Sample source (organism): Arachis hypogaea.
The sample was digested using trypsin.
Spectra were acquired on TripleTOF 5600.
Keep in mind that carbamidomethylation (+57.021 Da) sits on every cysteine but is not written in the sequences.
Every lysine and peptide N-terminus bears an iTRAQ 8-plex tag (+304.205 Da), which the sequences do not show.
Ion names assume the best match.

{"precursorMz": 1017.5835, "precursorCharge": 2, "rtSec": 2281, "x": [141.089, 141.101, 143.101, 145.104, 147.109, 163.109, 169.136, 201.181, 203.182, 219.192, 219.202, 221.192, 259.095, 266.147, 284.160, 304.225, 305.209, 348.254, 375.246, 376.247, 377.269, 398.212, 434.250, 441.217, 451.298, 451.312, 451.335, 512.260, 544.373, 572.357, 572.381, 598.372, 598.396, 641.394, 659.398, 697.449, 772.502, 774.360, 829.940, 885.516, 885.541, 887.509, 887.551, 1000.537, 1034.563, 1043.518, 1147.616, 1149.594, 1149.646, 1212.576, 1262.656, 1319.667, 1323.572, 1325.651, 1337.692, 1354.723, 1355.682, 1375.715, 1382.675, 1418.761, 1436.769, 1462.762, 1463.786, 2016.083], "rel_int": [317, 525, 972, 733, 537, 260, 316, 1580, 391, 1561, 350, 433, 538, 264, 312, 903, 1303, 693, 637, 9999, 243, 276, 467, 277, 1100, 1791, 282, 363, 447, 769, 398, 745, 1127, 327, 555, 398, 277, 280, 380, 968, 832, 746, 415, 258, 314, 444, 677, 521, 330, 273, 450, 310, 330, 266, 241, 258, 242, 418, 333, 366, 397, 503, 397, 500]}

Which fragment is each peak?
y1 451.31 | y2 598.40 | y3 697.45 | y5 885.54 | y6 1000.54 | y7 1147.62 | y8 1262.66 | y9 1375.72 | y10 1462.76 | y12 2+ 829.94 | b1 376.25 | b3 572.38 | b4 659.40 | b5 772.50 | b6 887.51 | b7 1034.56 | b8 1149.59 | b10 1337.69 | b11 1436.77 | b4-H2O 641.39 | b10-H2O 1319.67 | b11-H2O 1418.76 | a1 348.25 | a3 544.37 | int PVS-H2O 266.15 | int PVS 284.16 | intact tag 305.21

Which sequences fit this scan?
APVSLDFDTSVFK
Confidence: confident, 99%

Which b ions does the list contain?
b1, b3, b4, b5, b6, b7, b8, b10 and b11.

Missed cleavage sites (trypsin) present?
Missed sites: 0.